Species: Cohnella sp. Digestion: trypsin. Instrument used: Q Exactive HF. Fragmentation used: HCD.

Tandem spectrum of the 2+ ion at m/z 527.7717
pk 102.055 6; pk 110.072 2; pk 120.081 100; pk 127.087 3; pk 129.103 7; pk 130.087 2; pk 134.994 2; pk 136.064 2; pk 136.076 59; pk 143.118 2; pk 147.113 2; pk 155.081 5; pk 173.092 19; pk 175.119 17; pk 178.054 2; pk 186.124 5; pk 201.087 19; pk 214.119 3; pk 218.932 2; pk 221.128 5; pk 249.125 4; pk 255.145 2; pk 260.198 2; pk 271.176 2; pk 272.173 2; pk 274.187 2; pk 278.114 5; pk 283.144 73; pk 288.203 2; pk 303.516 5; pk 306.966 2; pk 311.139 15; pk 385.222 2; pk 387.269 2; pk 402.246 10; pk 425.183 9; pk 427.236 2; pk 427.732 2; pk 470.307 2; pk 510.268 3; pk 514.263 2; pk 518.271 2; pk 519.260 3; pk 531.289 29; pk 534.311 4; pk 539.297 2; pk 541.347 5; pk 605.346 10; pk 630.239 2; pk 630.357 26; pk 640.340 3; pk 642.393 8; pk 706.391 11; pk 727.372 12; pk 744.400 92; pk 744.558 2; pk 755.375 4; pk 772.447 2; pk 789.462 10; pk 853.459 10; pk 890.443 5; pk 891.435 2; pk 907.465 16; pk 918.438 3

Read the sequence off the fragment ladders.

The precursor, m/z 527.7717 with charge state 2+, has neutral mass 1053.529 Da.

The y-ion series, read from the C-terminus, with a start of 19.018 (water plus a proton):
y1 175.119: +156.101 = R
y2 288.203: +113.084 = L/I
y3 402.246: +114.043 = N
y4 531.289: +129.043 = E
y5 630.357: +99.068 = V
y6 744.400: +114.043 = N
y7 907.465: +163.065 = Y
The gap from the last y ion to the whole peptide (MH+) is 147.07, which corresponds to F

Take a proton (1.007) as the start and read the b series from the N-terminus:
b2 311.139: +310.132 = possibly F + Y
b3 425.183: +114.044 = N

Peptide: FYNVENLR | calculated mass: 1053.524 Da. The masses do not tell L from I, so that choice is not read from the ladders.

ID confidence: high, 99%
Peak labels: {"102.055": "imm(E)", "120.081": "imm(F)", "136.076": "imm(Y)", "175.119": "y1", "186.124": "internal-NV-CO", "214.119": "internal-NV", "271.176": "y2-NH3", "278.114": "internal-YN", "283.144": "a2", "288.203": "y2", "311.139": "b2", "385.222": "y3-NH3", "402.246": "y3", "425.183": "b3", "514.263": "y4-NH3", "519.260": "p-NH3++", "531.289": "y4", "630.357": "y5", "727.372": "y6-NH3", "744.400": "y6", "890.443": "y7-NH3", "907.465": "y7"}
Likely co-fragmented peptide: AEFTAM(+15.99)LVR, 2+, precursor 527.28. Ions: b2 201.087, y2 274.187, y3 387.269, y4 534.311, y5 605.346, y6 706.391, y7 853.459